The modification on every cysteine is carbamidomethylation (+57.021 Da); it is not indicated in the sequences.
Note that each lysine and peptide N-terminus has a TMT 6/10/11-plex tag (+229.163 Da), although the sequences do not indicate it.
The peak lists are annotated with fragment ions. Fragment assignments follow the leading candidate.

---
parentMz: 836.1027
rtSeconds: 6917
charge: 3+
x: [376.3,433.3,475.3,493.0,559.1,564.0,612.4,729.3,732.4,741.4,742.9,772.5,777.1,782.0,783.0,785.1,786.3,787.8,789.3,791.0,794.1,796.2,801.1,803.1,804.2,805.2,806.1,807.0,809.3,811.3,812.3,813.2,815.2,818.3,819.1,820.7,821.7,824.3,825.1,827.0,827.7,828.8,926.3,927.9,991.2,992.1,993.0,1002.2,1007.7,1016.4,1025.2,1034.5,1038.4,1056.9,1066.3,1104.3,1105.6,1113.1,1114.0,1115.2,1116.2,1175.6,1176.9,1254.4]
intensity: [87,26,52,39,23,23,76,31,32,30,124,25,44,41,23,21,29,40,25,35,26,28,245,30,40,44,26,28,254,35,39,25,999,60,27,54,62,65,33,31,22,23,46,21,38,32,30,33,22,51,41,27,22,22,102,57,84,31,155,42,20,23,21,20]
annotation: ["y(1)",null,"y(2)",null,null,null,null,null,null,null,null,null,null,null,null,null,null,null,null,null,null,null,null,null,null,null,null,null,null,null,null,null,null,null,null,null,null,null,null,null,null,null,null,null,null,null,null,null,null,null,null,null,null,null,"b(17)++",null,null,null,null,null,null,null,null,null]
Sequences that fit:
- VEGPSEYIM(ox)ETVDAQHVK, 0.90
Mods: oxidation on M9; Elemental formula: C104[13C]8H178N24[15N]2O36S; Theoretical neutral mass: 2505.2827 Da; Explained intensity: 6%; Cleavages seen: 2 of 17; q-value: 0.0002; Protein match: SH2B adapter protein 1 (SH2B1, Q9NRF2); Protein positions: 348-365; Species: Homo sapiens; Residues the ladder does not order: V1-H16

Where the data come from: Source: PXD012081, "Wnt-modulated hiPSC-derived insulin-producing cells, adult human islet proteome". Organism(s): Homo sapiens. Experimental condition: run type: fraction series; material: hiPSC-derived pancreatic endocrine cells and adult pancreatic islets (mixed in TMT pool); extract: basic pH reversed-phase peptide fraction. Proteins were subjected to digestion with trypsin. Mass spectrometer Orbitrap Fusion, fragmentation CID. MS2 resolution: low (0.5 m/z tolerance).